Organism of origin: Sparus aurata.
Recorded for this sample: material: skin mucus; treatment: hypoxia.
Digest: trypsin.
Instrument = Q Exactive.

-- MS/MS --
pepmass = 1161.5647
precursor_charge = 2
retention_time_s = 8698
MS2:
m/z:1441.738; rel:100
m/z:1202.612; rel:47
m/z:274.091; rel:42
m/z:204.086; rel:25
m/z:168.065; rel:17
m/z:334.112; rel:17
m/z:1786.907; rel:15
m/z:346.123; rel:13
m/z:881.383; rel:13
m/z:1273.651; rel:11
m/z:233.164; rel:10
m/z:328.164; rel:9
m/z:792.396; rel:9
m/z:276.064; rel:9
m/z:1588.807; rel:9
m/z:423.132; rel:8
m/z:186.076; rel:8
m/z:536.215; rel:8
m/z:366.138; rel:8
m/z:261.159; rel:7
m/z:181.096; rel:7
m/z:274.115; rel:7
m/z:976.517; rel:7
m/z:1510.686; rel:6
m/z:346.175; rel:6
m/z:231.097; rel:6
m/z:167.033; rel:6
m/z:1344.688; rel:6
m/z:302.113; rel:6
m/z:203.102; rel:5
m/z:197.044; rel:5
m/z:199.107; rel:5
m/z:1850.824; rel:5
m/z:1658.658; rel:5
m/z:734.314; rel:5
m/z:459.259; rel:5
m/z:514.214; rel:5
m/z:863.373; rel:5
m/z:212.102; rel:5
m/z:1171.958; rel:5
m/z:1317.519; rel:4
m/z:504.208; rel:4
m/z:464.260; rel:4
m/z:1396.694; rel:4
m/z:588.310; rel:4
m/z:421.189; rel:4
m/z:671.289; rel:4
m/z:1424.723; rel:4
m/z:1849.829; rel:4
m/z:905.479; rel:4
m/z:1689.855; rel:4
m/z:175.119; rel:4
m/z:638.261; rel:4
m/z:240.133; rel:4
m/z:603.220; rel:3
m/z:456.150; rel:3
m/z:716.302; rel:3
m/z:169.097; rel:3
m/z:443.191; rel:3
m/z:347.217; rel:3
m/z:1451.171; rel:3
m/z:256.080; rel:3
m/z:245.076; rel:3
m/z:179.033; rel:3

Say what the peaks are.
175.12 -> y1+; 588.31 -> y5+; 792.40 -> y7+; 905.48 -> y8+; 976.52 -> y9+; 1202.61 -> y11+; 1273.65 -> y12+; 1344.69 -> y13+; 1441.74 -> y14+; 1588.81 -> y15+; 1689.86 -> y16+; 1786.91 -> y17+; 261.16 -> b2+; 421.19 -> b3+; 536.22 -> b4+; 734.31 -> b6+; 881.38 -> b7+; 1424.72 -> y14-NH3+; 716.30 -> b6-H2O+; 863.37 -> b7-H2O+; 233.16 -> a2+; 169.10 -> int PA; 181.10 -> int PT-H2O; 199.11 -> int PT; 240.13 -> int PAA; 276.06 -> int C(cam)D; 328.16 -> int PTF-H2O; 346.18 -> int PTF; 423.13 -> int FC(cam)D

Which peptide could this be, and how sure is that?
LFC(cam)DPTFPAAPEALGFNELGR [secure]